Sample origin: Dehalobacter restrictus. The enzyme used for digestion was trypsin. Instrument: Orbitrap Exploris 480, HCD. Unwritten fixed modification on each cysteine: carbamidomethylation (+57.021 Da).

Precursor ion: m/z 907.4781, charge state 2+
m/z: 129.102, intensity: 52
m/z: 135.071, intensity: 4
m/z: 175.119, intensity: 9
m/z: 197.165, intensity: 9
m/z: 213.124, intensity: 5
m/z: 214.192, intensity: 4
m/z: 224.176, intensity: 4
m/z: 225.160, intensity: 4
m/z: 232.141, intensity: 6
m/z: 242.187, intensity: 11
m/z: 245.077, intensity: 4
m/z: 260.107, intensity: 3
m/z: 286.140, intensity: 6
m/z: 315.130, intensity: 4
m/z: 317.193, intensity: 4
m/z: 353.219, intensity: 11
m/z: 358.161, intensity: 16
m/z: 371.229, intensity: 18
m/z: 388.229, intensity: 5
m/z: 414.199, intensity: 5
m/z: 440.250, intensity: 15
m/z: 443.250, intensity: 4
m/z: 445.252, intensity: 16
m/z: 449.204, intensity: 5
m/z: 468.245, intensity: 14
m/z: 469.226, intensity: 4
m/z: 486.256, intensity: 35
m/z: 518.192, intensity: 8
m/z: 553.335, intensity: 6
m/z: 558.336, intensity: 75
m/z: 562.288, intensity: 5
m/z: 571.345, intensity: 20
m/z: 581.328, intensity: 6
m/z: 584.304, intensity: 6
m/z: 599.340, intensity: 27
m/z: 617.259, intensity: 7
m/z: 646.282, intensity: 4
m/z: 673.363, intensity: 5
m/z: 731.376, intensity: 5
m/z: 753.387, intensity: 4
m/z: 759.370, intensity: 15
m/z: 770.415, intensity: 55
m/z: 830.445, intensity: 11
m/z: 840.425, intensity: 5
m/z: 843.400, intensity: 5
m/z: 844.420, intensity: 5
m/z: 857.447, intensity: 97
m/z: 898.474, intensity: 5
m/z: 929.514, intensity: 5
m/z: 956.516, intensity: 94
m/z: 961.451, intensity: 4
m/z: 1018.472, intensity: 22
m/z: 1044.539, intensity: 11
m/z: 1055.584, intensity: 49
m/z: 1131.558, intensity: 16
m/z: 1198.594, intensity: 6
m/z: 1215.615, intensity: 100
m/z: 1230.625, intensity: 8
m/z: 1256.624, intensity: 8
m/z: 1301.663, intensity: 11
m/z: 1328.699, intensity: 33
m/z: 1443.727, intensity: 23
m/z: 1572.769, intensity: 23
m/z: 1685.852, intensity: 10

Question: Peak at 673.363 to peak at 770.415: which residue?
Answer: The step is 97.052; proline (P) has residue mass 97.053 and matches it.

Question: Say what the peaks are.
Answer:
175.119,y1
214.192,a2
224.176,b2-H2O
225.160,b2-NH3
232.141,y2
242.187,b2
245.077,int(ED)
260.107,int(CV)
286.140,int(DIG)
353.219,b3-H2O
358.161,int(LED)
371.229,b3
388.229,y4
445.252,y5
468.245,b4-H2O
469.226,b4-NH3
486.256,b4
518.192,int(EDIC)
558.336,y6
571.345,a5
581.328,b5-H2O
599.340,b5
673.363,y7
731.376,a6
753.387,y8-NH3
759.370,b6
770.415,y8
840.425,b7-H2O
857.447,y9
898.474,prec-H2O++
956.516,y10
1044.539,b9
1055.584,y11
1198.594,y12-NH3
1215.615,y12
1256.624,b11
1328.699,y13
1443.727,y14
1572.769,y15
1685.852,y16

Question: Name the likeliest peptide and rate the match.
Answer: KLEDICVVSPDIGGVGR [99%]